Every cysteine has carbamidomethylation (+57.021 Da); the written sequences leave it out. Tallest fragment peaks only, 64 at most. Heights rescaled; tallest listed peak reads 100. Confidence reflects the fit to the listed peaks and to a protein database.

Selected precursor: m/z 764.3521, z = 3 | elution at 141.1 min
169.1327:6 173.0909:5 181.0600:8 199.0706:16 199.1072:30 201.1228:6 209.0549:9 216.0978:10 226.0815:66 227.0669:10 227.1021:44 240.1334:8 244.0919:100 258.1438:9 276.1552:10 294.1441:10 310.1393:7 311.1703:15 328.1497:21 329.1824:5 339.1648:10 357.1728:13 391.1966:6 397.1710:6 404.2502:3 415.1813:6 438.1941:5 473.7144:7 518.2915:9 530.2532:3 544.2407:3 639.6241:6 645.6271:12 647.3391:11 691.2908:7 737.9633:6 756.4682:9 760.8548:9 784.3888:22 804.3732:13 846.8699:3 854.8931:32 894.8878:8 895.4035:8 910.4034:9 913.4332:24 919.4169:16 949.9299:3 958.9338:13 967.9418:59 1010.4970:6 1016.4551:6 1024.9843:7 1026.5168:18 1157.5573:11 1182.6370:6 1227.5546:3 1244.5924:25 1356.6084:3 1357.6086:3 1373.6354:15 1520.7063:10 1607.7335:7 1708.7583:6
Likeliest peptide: ENLPETSFESMIEHENKEK (99%)
Modifications: none | Theoretical neutral mass: 2290.0423 Da | Precursor mass error: -3.4 ppm | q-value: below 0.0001 | Measured neutral mass: 2290.034 Da
What each peak is: 244.0919 is b2 | 226.0815 is b2-H2O | 967.9418 is y16^2 | 227.1021 is int. PE | 854.8931 is y14^2 | 199.1072 is int. PE-CO | 1244.5924 is y10 | 913.4332 is y7 | 784.3888 is y6 | 328.1497 is int. PET | 1026.5168 is y8 | 919.4169 is y15^2 | 1373.6354 is y11 | 958.9338 is y16-H2O^2 | 804.3732 is y13^2 | 357.1728 is b3 | 645.6271 is y16^3 | 1157.5573 is y9 | 647.3391 is y5 | 1520.7063 is y12 | 339.1648 is b3-H2O | 276.1552 is y2 | 227.0669 is b2-NH3 | 216.0978 is a2 | 518.2915 is y4 | 760.8548 is y12^2 | 258.1438 is y2-H2O | 910.4034 is y15-H2O^2 | 691.2908 is int. PETSFE | 1607.7335 is y13 | 310.1393 is int. PET-H2O | 415.1813 is int. PETS | 329.1824 is a3 | 1227.5546 is y10-NH3 | 1357.6086 is y11-NH3 iso1 | 404.2502 is y3 | 1356.6084 is y11-NH3

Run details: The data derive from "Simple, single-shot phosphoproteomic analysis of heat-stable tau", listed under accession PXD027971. Organisms in this study: Macaca mulatta and Rattus norvegicus. Sample conditions: material: dorsolateral prefrontal cortex; time: 19.5 years of age; age group: aged, low tau phosphorylation; extract: heat-stable fraction, total lysate (unenriched). Proteolysis: trypsin. The peptides were measured on Q Exactive.